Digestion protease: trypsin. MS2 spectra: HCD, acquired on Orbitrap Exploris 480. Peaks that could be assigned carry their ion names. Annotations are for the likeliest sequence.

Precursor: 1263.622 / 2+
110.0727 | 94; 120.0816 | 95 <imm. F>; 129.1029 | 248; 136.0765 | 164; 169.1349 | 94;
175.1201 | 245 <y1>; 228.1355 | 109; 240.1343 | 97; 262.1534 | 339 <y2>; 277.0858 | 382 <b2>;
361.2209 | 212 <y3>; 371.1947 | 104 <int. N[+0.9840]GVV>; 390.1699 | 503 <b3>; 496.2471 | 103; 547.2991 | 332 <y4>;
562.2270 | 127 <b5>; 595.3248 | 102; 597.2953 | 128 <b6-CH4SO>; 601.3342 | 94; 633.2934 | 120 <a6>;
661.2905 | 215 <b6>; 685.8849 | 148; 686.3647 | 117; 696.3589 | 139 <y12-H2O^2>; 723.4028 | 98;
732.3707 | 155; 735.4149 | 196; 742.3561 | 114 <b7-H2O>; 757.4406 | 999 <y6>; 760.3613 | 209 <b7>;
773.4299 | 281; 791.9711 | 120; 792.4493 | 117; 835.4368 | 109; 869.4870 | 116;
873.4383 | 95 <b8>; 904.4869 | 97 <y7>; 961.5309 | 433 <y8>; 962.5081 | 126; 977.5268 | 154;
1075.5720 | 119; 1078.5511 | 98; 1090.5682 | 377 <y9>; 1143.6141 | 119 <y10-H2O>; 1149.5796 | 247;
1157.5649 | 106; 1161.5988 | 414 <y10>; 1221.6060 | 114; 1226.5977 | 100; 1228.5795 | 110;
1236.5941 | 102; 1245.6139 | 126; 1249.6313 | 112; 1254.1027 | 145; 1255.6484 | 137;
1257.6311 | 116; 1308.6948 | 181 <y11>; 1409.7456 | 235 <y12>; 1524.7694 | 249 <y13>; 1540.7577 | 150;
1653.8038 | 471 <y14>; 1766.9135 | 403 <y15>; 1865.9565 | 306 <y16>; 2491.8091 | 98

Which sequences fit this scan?
M[+15.9949]ELN[+0.9840]GVVIEDTFAEGFPIWVSR (prob. 0.95)

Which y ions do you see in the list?
y1, y2, y3, y4, y6, y7, y8, y9, y10, y11, y12, y13, y14, y15 and y16.

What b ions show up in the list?
b2, b3, b5, b6, b7 and b8.